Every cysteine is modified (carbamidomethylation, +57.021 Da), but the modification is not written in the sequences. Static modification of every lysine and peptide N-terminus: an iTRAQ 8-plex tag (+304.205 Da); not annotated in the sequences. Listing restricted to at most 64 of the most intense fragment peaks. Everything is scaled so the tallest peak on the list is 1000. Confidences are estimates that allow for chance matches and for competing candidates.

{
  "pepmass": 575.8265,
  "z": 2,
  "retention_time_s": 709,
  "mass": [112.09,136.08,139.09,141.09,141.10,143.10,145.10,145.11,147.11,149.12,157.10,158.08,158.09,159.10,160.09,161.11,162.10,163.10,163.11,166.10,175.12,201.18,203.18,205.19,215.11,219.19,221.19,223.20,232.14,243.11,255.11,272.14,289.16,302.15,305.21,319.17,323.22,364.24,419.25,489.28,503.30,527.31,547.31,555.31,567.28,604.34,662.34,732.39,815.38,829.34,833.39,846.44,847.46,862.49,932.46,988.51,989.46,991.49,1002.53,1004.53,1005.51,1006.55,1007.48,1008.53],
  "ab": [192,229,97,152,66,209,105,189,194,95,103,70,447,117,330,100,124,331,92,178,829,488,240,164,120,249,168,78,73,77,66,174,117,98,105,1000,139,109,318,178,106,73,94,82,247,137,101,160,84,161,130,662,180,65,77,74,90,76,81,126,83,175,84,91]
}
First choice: NQTTLNR
ID confidence: 95%
Modified residues: only the fixed ones
Molecular formula: C40[13C]7H83N16[15N]O16
Matched intensity: 24%
Bonds covered: 5 of 6
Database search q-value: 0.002
From protein: Uncharacterized protein (MAE_35010, B0JMN8)
Species: Microcystis aeruginosa
Interpreted peaks:
| m/z | ion |
|---|---|
| 175.12 | y1 |
| 158.09 | y1-NH3 |
| 419.25 | b1 |
| 112.09 | immonium R-NH3 |
| 272.14 | y2-NH3 |
| 732.39 | y6 |
| 604.34 | y5 |
| 289.16 | y2 |
| 503.30 | y4 |
| 305.21 | tag ion |
| 547.31 | b2 |
| 862.49 | b5 |

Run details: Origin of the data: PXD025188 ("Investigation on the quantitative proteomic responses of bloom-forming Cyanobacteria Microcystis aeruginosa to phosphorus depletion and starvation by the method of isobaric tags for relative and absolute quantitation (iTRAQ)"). The sample was sourced from Microcystis aeruginosa. Sample details: strain: FACHB-905; material: cells; medium: BG-11 with varied phosphorus; time: 7 days; mixed conditions: phosphorus 5.4 mg/L (2 replicates), 0.054 mg/L (3 replicates), 0 mg/L (3 replicates); fraction: SCX fraction 8. The peptides result from digestion with trypsin. Instrument: Q Exactive HF; fragmentation: HCD.